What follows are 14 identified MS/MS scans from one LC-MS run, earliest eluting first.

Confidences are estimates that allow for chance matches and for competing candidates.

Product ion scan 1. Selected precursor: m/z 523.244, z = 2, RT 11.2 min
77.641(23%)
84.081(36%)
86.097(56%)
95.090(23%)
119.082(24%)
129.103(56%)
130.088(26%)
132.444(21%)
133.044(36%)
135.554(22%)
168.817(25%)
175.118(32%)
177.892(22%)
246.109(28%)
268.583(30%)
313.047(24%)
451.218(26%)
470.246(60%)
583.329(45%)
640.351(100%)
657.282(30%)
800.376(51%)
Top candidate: SGTC[Carbamidomethyl]GIGHTR
How sure: 90%
Lower-ranked matches: none
Taxon: Anaerostipes caccae
Ion assignments: 175.118 = y1, 470.246 = y4, 583.329 = y5, 640.351 = y6, 800.376 = y7, 451.218 = y8²⁺, 246.109 = b3, 86.097 = Imm-L/I, 133.044 = Imm-C(cam)

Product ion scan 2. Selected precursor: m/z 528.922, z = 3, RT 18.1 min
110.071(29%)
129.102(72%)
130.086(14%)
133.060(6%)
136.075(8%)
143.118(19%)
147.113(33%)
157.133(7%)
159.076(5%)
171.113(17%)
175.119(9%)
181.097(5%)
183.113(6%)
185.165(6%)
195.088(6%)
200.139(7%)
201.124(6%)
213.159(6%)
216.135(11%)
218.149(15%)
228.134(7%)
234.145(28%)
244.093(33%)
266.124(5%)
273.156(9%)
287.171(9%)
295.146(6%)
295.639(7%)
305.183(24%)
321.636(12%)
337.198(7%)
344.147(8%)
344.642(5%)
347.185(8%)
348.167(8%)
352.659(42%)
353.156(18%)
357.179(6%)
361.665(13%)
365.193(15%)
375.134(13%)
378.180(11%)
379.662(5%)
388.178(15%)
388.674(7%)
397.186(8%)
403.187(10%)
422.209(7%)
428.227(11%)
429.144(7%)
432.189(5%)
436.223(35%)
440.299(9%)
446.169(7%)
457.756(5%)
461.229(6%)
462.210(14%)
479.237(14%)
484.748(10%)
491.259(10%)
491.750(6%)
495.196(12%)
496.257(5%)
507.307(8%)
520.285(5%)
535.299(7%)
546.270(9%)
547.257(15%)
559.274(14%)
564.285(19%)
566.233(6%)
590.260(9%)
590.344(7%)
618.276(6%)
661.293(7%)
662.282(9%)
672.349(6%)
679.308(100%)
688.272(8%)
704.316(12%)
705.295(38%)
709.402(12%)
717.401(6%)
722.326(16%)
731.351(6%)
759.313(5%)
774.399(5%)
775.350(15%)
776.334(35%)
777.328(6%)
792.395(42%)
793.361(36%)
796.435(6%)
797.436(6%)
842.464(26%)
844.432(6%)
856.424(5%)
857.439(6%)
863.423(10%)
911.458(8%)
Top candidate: QVHNQDAIDQMASK
How sure: 99%
Lower-ranked matches: none
Taxon: Anaerostipes caccae
Ion assignments: 147.113 = y1, 234.145 = y2, 305.183 = y3, 436.223 = y4, 564.285 = y5, 679.308 = y6, 792.395 = y7, 863.423 = y8, 228.134 = b2, 365.193 = b3, 479.237 = b4, 722.326 = b6, 361.665 = b6²⁺, 793.361 = b7, 397.186 = b7²⁺, 129.102 = y1-H2O, 130.086 = y1-NH3, 216.135 = y2-H2O, 287.171 = y3-H2O, 546.270 = y5-H2O, 547.257 = y5-NH3, 661.293 = y6-H2O, 662.282 = y6-NH3, 347.185 = b3-H2O, 348.167 = b3-NH3, 461.229 = b4-H2O, 462.210 = b4-NH3, 295.146 = b5-H2O²⁺, 295.639 = b5-NH3²⁺, 704.316 = b6-H2O, 705.295 = b6-NH3, 352.659 = b6-H2O²⁺, 353.156 = b6-NH3²⁺, 775.350 = b7-H2O, 776.334 = b7-NH3, 388.178 = b7-H2O²⁺, 388.674 = b7-NH3²⁺, 200.139 = a2, 337.198 = a3, 159.076 = int AS, 244.093 = int QD, 357.179 = int IDQ, 375.134 = int DQM, 446.169 = int DQMA, 495.196 = int HNQD, 110.071 = Imm-H

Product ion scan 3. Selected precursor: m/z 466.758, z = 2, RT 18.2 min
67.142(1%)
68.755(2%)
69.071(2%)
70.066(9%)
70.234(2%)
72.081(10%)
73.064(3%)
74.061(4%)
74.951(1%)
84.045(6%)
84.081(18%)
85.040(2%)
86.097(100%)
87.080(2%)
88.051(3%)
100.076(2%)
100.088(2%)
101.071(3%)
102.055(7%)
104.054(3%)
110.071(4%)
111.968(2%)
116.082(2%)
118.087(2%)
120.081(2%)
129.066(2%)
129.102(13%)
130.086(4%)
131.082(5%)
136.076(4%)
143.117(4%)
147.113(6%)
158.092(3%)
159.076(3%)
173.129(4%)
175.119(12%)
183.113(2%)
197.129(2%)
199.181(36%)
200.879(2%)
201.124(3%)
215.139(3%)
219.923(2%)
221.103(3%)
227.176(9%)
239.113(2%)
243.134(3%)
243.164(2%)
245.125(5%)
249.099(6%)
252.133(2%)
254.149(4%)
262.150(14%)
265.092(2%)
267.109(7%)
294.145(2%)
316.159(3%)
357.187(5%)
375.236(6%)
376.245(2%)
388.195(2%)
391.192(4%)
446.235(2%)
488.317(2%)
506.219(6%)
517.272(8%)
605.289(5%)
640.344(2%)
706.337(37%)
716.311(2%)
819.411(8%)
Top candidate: IITVDESR
How sure: 99%
Lower-ranked matches: none
Taxon: Anaerostipes caccae
Ion assignments: 175.119 = y1, 262.150 = y2, 391.192 = y3, 506.219 = y4, 605.289 = y5, 706.337 = y6, 819.411 = y7, 227.176 = b2, 158.092 = y1-NH3, 245.125 = y2-NH3, 294.145 = y5-H2O²⁺, 199.181 = a2, 173.129 = int TV-CO, 183.113 = int TV-H2O, 197.129 = int IT-H2O, 201.124 = int TV, 215.139 = int IT, 72.081 = Imm-V, 74.061 = Imm-T, 84.045 = Imm-E-H2O, 86.097 = Imm-L/I, 102.055 = Imm-E

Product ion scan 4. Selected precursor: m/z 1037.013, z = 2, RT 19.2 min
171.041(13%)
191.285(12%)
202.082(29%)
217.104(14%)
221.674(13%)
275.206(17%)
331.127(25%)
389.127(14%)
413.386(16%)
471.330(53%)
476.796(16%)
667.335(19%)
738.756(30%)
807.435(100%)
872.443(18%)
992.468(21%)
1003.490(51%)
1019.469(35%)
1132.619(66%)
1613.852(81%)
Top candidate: SNEEPGNNVSGTSDLTPVKK
How sure: 90%
Lower-ranked matches: none
Taxon: Anaerostipes caccae
Ion assignments: 275.206 = y2, 471.330 = y4, 1132.619 = y11, 1613.852 = y16, 807.435 = y16²⁺, 202.082 = b2, 331.127 = b3

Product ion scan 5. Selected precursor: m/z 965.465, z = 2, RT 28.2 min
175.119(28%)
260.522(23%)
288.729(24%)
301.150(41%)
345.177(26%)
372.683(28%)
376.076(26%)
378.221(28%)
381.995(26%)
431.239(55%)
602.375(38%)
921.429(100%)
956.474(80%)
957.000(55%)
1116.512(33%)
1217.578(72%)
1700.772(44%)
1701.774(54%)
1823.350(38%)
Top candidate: TKDGPDVTQEELADHFK
How sure: 90%
Lower-ranked matches: none
Taxon: Anaerostipes caccae
Ion assignments: 431.239 = y3, 1217.578 = y10, 1700.772 = y15, 345.177 = b3, 301.150 = int KDG, 1701.774 = y15 M+1

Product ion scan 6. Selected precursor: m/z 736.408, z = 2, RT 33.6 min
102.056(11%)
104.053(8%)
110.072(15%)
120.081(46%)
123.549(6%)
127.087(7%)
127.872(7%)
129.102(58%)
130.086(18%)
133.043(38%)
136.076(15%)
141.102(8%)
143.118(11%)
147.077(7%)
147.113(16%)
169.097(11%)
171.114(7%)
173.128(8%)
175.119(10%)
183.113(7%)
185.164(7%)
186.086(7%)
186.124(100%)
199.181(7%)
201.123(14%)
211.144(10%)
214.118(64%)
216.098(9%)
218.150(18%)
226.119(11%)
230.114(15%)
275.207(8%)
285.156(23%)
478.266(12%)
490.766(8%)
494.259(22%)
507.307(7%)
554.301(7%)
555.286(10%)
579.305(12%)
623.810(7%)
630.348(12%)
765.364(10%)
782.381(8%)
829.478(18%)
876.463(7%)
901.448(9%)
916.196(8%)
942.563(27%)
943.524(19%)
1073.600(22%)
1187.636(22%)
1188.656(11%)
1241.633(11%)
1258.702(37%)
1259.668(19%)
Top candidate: NVANMLNNLNVKK
How sure: 99%
Lower-ranked matches: none
Taxon: Anaerostipes caccae
Ion assignments: 147.113 = y1, 275.207 = y2, 829.478 = y7, 942.563 = y8, 1073.600 = y9, 1187.636 = y10, 1258.702 = y11, 214.118 = b2, 285.156 = b3, 129.102 = y1-H2O, 130.086 = y1-NH3, 186.124 = a2, 104.053 = Imm-M

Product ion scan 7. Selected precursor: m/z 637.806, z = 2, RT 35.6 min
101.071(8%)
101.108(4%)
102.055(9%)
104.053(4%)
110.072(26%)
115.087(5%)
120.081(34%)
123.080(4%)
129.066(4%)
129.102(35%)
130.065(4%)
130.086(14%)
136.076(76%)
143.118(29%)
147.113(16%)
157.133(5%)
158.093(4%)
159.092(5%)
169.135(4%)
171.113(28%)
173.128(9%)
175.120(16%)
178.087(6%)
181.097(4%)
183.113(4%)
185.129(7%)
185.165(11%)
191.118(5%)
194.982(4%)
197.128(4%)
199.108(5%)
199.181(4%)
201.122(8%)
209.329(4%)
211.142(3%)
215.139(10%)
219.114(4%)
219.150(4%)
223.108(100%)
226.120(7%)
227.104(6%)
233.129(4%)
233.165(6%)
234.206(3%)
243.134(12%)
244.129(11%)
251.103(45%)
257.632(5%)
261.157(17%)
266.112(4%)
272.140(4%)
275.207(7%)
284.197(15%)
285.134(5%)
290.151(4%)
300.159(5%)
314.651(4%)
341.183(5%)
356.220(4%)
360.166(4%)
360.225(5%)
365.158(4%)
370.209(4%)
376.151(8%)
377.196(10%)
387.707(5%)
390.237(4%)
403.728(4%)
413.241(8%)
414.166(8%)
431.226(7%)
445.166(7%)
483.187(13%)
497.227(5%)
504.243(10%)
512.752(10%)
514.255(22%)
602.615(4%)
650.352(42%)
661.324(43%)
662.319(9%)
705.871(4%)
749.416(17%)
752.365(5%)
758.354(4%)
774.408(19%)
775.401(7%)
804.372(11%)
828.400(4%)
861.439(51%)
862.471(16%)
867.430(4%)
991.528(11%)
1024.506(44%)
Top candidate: SYYSIFHAMR
How sure: 99%
Lower-ranked matches: none
Taxon: Anaerostipes caccae
Ion assignments: 175.120 = y1, 377.196 = y3, 514.255 = y4, 661.324 = y5, 774.408 = y6, 387.707 = y6²⁺, 861.439 = y7, 431.226 = y7²⁺, 1024.506 = y8, 512.752 = y8²⁺, 251.103 = b2, 414.166 = b3, 158.093 = y1-NH3, 360.166 = y3-NH3, 497.227 = y4-NH3, 504.243 = y8-NH3²⁺, 483.187 = b4-H2O, 223.108 = a2, 173.128 = int SI-CO, 183.113 = int SI-H2O, 201.122 = int SI, 285.134 = int FH, 104.053 = Imm-M, 110.072 = Imm-H, 120.081 = Imm-F, 136.076 = Imm-Y

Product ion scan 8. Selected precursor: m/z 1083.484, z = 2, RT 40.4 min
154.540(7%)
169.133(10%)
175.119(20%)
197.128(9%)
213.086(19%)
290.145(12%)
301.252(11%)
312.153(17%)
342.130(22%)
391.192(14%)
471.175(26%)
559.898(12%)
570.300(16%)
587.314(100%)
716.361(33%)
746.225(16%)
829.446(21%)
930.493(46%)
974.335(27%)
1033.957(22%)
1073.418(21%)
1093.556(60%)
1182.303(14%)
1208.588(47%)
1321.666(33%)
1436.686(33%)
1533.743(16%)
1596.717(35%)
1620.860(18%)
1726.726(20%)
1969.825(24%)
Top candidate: VPDEEC[Carbamidomethyl]DLDYTLEPVTDR
How sure: 99%
Lower-ranked matches: none
Taxon: Anaerostipes caccae
Ion assignments: 175.119 = y1, 290.145 = y2, 391.192 = y3, 587.314 = y5, 716.361 = y6, 829.446 = y7, 930.493 = y8, 1093.556 = y9, 1208.588 = y10, 1321.666 = y11, 1436.686 = y12, 1596.717 = y13, 1969.825 = y16, 1033.957 = y17²⁺, 197.128 = b2, 312.153 = b3, 1073.418 = b9, 169.133 = a2, 213.086 = int PD, 342.130 = int PDE, 471.175 = int PDEE, 746.225 = int PDEEC[Carbamidomethyl]D

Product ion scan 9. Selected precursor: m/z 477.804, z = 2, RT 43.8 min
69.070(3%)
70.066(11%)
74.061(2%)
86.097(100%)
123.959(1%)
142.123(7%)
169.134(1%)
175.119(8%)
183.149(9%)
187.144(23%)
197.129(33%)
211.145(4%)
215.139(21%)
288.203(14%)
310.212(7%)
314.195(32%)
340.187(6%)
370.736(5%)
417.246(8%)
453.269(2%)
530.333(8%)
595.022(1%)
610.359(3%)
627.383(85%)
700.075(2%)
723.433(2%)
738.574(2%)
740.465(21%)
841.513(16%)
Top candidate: ITLPIELR
How sure: 99%
Lower-ranked matches: none
Ion assignments: 175.119 = y1, 288.203 = y2, 417.246 = y3, 530.333 = y4, 627.383 = y5, 314.195 = y5²⁺, 740.465 = y6, 370.736 = y6²⁺, 841.513 = y7, 215.139 = b2, 610.359 = y5-NH3, 723.433 = y6-NH3, 197.129 = b2-H2O, 310.212 = b3-H2O, 187.144 = a2, 183.149 = int LP-CO, 211.145 = int LP, 340.187 = int PIE, 453.269 = int LPIE, 70.066 = Imm-P, 74.061 = Imm-T, 86.097 = Imm-L/I

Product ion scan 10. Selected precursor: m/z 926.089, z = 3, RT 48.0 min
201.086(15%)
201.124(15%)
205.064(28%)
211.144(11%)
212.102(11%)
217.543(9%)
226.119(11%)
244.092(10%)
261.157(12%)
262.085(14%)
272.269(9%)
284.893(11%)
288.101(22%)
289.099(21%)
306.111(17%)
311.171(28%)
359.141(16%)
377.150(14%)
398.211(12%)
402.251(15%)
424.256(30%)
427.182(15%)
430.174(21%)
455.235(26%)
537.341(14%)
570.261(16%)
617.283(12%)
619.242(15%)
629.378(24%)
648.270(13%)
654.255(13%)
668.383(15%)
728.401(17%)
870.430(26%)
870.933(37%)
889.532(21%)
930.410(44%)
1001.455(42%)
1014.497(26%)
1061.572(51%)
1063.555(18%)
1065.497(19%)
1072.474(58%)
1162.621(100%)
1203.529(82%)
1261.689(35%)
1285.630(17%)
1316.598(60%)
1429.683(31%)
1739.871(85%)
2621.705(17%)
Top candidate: GM[Oxidation]TAAEATC[Carbamidomethyl]QPGGVIIMAASC[Carbamidomethyl]IDGHGGK
How sure: 99%
Lower-ranked matches: none
Taxon: Anaerostipes caccae
Ion assignments: 261.157 = y3, 398.211 = y4, 455.235 = y5, 570.261 = y6, 930.410 = y9, 1001.455 = y10, 1072.474 = y11, 1203.529 = y12, 1316.598 = y13, 1429.683 = y14, 1739.871 = y18, 870.430 = y18²⁺, 205.064 = b2, 306.111 = b3, 377.150 = b4, 648.270 = b7, 288.101 = b3-H2O, 359.141 = b4-H2O, 430.174 = b5-H2O, 201.086 = int AE, 212.102 = int PGG, 226.119 = int QP, 262.085 = int TC[Carbamidomethyl], 289.099 = int C[Carbamidomethyl]Q, 311.171 = int PGGV, 424.256 = int PGGVI, 537.341 = int PGGVII, 870.933 = y18²⁺ M+1

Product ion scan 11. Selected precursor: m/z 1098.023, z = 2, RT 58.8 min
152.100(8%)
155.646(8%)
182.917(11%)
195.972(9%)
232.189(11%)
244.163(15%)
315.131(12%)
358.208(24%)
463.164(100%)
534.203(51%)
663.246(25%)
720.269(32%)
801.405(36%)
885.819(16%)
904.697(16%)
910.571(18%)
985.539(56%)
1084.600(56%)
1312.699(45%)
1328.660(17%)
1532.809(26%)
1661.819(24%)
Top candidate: [Gln->pyro-Glu]-QM[Oxidation]FGAEGYEVVAINDLTNPK
How sure: 99%
Lower-ranked matches: none
Taxon: Anaerostipes caccae
Ion assignments: 244.163 = y2, 358.208 = y3, 801.405 = y7, 985.539 = y9, 1084.600 = y10, 1312.699 = y12, 1532.809 = y14, 1661.819 = y15, 463.164 = b4, 534.203 = b5, 663.246 = b6, 720.269 = b7, 315.131 = int GAEG

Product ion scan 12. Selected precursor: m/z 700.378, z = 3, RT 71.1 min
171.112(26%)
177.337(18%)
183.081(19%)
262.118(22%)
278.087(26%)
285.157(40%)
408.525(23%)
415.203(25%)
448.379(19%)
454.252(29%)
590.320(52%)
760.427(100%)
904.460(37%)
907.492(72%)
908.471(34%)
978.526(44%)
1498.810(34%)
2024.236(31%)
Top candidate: AVNFGIVYGLSAFGLSQDLK
How sure: 90%
Lower-ranked matches: none
Taxon: Anaerostipes caccae
Ion assignments: 590.320 = y5, 760.427 = y7, 907.492 = y8, 454.252 = y8²⁺, 978.526 = y9, 171.112 = b2, 285.157 = b3, 415.203 = b4-NH3, 904.460 = b9-NH3, 262.118 = int NF

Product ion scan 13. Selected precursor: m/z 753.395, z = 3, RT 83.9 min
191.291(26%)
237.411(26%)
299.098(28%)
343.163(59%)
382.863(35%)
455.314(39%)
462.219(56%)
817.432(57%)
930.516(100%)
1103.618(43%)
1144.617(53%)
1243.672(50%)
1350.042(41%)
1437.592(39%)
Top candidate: LNDITTEDIVDVIEILGEEK
How sure: 90%
Lower-ranked matches: none
Taxon: Anaerostipes caccae
Ion assignments: 462.219 = y4, 817.432 = y7, 930.516 = y8, 1144.617 = y10, 1243.672 = y11, 343.163 = b3

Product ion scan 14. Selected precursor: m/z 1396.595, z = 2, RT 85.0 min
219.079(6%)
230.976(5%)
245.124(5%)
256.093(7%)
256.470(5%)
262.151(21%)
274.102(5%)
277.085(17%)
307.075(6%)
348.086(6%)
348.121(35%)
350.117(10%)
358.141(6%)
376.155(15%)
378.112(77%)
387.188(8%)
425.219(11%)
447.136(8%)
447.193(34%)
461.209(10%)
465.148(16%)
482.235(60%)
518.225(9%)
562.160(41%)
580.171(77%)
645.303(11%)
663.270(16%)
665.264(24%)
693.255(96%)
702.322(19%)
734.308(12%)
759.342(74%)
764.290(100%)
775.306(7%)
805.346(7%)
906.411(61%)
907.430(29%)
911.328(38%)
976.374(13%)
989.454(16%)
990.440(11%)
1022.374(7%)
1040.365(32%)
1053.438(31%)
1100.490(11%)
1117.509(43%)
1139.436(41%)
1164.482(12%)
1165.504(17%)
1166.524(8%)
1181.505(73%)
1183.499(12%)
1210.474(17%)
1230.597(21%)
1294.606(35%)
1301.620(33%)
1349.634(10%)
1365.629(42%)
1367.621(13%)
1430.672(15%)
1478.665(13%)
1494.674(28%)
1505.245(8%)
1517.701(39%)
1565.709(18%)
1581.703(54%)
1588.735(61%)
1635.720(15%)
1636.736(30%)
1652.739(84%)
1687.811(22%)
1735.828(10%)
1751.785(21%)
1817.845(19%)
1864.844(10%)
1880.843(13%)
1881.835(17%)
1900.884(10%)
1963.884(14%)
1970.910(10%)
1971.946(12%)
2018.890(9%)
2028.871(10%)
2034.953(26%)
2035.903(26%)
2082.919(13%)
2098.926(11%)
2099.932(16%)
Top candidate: C[Carbamidomethyl]YASDIAMEVASEAIQM[Oxidation]FGGYGYSR
How sure: 90%
Lower-ranked matches: none
Taxon: Anaerostipes caccae
Ion assignments: 262.151 = y2, 425.219 = y3, 482.235 = y4, 645.303 = y5, 702.322 = y6, 759.342 = y7, 906.411 = y8, 1053.438 = y9, 1181.505 = y10, 1294.606 = y11, 1365.629 = y12, 1494.674 = y13, 1581.703 = y14, 1652.739 = y15, 1751.785 = y16, 1880.843 = y17, 2082.919 = y19, 245.124 = y2-NH3, 989.454 = y9-CH4SO, 1117.509 = y10-CH4SO, 1164.482 = y10-NH3, 1230.597 = y11-CH4SO, 1301.620 = y12-CH4SO, 1430.672 = y13-CH4SO, 1517.701 = y14-CH4SO, 1588.735 = y15-CH4SO, 1635.720 = y15-NH3, 1687.811 = y16-CH4SO, 256.093 = int ASD-H2O, 274.102 = int ASD, 387.188 = int ASDI, 1881.835 = y17 M+1

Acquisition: Organisms in this study: Anaerostipes caccae and Pseudoramibacter alactolyticus. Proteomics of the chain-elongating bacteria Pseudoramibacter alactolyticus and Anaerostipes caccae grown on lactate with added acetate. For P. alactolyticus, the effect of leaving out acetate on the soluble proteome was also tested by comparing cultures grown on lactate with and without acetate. Recorded for this sample: material: cells; time: mid-exponential phase. The enzyme used for digestion was trypsin. Fragmentation by HCD; spectra measured on Q Exactive.